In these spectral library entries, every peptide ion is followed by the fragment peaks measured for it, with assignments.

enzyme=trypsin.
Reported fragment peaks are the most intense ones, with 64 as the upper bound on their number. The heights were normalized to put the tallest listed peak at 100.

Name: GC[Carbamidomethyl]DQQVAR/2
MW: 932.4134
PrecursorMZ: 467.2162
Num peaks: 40
66.271 7
70.066 13
71.375 7
75.056 100
81.450 8
82.113 8
84.045 20 Imm-Q-NH3
84.081 12
86.600 10
87.055 8
101.071 69 Imm-Q
110.072 11
129.103 32
133.043 9 Imm-C(cam)
154.379 9
160.093 10
167.094 10
175.120 51 y1
190.065 45 a2
201.034 52
218.060 54 b2
242.078 35
246.157 62 y2
296.060 9
331.708 13
341.448 10
345.227 50 y3
361.032 10
362.028 10
363.028 36
392.695 10
410.213 19
473.285 37 y4
497.204 10
528.752 9
547.712 10
601.342 36 y5
699.347 14 y6-NH3
716.371 95 y6
897.023 10
Assignment confidence: high

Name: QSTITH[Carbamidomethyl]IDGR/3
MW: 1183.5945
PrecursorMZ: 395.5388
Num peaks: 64
83.060 3
84.045 20 Imm-Q-NH3
84.081 29
86.096 60 Imm-L/I
101.060 4
101.071 15 a1
102.055 5
106.032 9
110.071 13 Imm-H
113.071 3
120.081 23
126.055 6
129.102 33
130.086 11
136.076 24
141.066 39
147.113 13
155.082 3
158.093 5 y1-NH3
167.093 22
170.092 3
171.076 7
173.129 7
175.119 13 y1
176.107 3
185.165 6
187.144 14
195.076 8
203.118 5
207.113 6
212.140 7
213.160 3
215.139 9
221.128 81
232.140 33 y2
235.119 17
240.134 8
244.165 3
249.123 7
266.160 6
267.116 8
272.106 5
284.172 9
296.135 5
327.669 18 y5^2
340.847 3
345.675 8
347.167 9 y3
353.219 3
354.177 6 b6-H2O^2
378.194 24 y6^2
381.223 13
389.536 13 p-H2O^3
434.735 9 y7^2
460.251 20 y4
485.260 7 y8^2
486.253 7
543.270 100
550.265 6
654.330 7 y5
690.341 24
739.410 3
755.381 7 y6
836.455 3
Assignment confidence: fairly high

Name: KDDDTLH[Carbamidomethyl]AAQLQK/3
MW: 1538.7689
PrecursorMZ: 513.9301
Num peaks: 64
129.102 100 y1-H2O
130.086 44 y1-NH3
136.076 8
141.102 8
143.118 58
147.113 56 y1
149.023 12
167.093 58
175.087 32
175.119 9
185.093 8
204.135 8
224.103 16
227.103 14 b2-NH3
233.114 10
240.135 10
258.145 15 y2-NH3
271.141 9 int AAQ
275.170 9 y2
276.473 12
284.166 9
299.112 14
300.129 10
310.142 10
356.188 15
358.177 8
363.199 10
370.673 9
379.675 13
395.207 16
400.179 29
402.174 10
417.853 8
426.739 17 y7^2
441.701 34 b7^2
447.754 9
479.242 9
495.708 9
504.222 31 b9-NH3^2
508.254 47 p-NH3^3
508.923 30
519.253 10
551.260 9
559.319 51
568.258 39 b10-NH3^2
576.768 44 b10^2
587.350 12 y5
595.288 11
598.287 9
610.794 10
633.314 11 b11^2
633.805 11
658.387 42 y6
660.368 55
706.341 75 y12^2
709.334 15
740.332 14
754.301 13
758.347 40
852.477 16 y7
894.437 14
1024.448 12
1137.519 16
1386.216 10
Assignment confidence: fairly high

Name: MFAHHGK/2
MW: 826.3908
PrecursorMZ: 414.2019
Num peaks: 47
104.054 21 Imm-M
120.077 9
129.100 9
195.085 10
206.097 20
209.105 8
249.097 14
251.116 48
251.136 13
252.135 6
264.078 9
275.131 10
279.119 22 b2
280.127 5
293.022 24
323.177 9
328.153 9
341.196 44 y3
346.172 10
348.679 20 y6^2
349.198 8
350.146 8 b3
356.177 8
405.193 15 p-H2O^2
443.229 12
459.219 8 a4
460.235 10
466.231 8
478.261 16 y4
479.238 8
487.217 8 b4
488.240 6
489.226 4
493.245 6
514.247 6
531.283 27
549.288 45 y5
549.312 19
565.251 4
596.274 4
678.357 8
679.344 4 y6-NH3
696.352 41 y6
696.388 13
697.376 15
699.299 9
827.393 100
Assignment confidence: fairly high